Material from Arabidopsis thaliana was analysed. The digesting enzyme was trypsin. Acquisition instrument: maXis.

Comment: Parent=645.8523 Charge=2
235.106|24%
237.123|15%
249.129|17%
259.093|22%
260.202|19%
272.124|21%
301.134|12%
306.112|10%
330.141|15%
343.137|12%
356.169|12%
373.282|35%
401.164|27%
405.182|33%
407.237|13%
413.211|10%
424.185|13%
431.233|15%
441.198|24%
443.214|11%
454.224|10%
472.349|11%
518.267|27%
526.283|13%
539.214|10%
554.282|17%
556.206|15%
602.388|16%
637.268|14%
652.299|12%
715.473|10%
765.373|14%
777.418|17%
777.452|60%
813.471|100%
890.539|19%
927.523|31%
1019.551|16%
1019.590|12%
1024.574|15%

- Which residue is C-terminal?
  Lysine (K)

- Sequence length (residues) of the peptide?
  It contains 12 residues.

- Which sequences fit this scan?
  AAEEISSMVLIK 0.99

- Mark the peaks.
  272.124: b3 | 306.112: int(SSM) | 373.282: y3 | 401.164: b4 | 405.182: int(SSMV) | 431.233: int(SMVL) | 443.214: int(AEEI) | 472.349: y4 | 777.452: y7 | 890.539: y8 | 1019.590: y9

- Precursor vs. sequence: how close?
  Calculation gives m/z 645.8523, hence an error of 0.0 ppm.

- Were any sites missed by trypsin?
  Zero.